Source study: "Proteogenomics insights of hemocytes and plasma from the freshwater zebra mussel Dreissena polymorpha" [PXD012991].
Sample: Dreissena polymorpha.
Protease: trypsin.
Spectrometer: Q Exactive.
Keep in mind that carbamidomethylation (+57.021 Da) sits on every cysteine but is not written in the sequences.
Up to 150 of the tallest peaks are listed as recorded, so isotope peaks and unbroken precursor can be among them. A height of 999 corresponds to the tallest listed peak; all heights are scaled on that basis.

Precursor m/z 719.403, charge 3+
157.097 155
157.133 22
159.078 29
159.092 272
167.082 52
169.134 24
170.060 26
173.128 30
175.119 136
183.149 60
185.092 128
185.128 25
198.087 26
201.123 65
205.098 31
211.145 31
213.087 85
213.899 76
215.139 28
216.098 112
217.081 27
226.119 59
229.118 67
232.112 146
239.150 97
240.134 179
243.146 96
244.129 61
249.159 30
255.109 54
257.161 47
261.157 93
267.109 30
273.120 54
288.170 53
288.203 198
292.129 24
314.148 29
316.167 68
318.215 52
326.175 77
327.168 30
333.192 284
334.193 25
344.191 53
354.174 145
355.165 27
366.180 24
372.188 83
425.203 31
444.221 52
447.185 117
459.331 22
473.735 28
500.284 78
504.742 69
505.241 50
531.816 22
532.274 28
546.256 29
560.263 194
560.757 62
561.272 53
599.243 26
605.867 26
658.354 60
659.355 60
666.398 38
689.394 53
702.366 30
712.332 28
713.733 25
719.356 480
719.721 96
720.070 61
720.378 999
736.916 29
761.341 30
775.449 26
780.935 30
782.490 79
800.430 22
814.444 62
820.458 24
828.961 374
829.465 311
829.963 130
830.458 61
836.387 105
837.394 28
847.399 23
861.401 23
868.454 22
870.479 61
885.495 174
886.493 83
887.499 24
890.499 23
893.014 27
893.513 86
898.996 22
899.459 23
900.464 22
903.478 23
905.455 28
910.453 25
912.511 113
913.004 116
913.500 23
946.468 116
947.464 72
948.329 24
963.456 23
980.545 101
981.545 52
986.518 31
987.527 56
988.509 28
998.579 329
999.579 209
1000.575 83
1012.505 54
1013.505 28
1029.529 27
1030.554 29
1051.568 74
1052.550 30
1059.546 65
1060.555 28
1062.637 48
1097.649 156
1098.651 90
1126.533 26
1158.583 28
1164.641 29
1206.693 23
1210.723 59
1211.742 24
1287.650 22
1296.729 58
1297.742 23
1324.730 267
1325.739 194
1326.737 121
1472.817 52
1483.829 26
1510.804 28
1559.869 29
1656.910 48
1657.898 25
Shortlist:
  VGSQKPSFDLVIARPVEWK, 99%
Protein's organism: Dreissena polymorpha
Residues the ladder does not order: V1-G2, F8-D9, A13-R14, P15-E17, W18-K19
Fragment matches:
* 828.96 = y14^2+
* 998.58 = y8
* 829.47 = y14^2+ isotope
* 333.19 = y2
* 159.09 = immonium W
* 1324.73 = b13-18
* 999.58 = y8 isotope
* 1325.74 = b13-18 isotope
* 885.50 = y7
* 1097.65 = y9
* 157.10 = b2
* 354.17 = b4-18
* 829.96 = y14^2+ 2nd isotope
* 185.09 = int(PS)
* 1326.74 = b13-18 2nd isotope
* 447.19 = int(PSFD)
* 946.47 = b9
* 912.51 = b17^2+
* 216.10 = int(SQ)
* 1098.65 = y9 isotope
* 1000.58 = y8 2nd isotope
* 886.49 = y7 isotope
* 372.19 = b4
* 500.28 = b5
* 947.46 = b9 isotope
* 316.17 = y2-17
* 229.12 = int(DL)
* 201.12 = int(DL-28)
* 1059.55 = b10
* 244.13 = b3
* 830.46 = y14^2+ 3rd isotope
* 658.35 = y5
* 1210.72 = y10
* 226.12 = b3-18
* 273.12 = int(GSQ)
* 255.11 = int(GSQ-18)
* 344.19 = a4
* 444.22 = y3-18
* 1472.82 = y12
* 167.08 = int(PS-18)
* 1656.91 = y14
* 257.16 = int(QK)
* 1559.87 = y13
* 736.92 = y12^2+
* 473.74 = b9^2+
* 1060.56 = b10 isotope
* 893.01 = y15^2+
* 355.17 = b4-17
* 605.87 = y10^2+
* 198.09 = int(SQ-18)
* 713.73 = precursor-17^3+
* 185.13 = int(IA)
* 334.19 = y2 isotope
* 887.50 = y7 2nd isotope
* 157.13 = int(IA-28)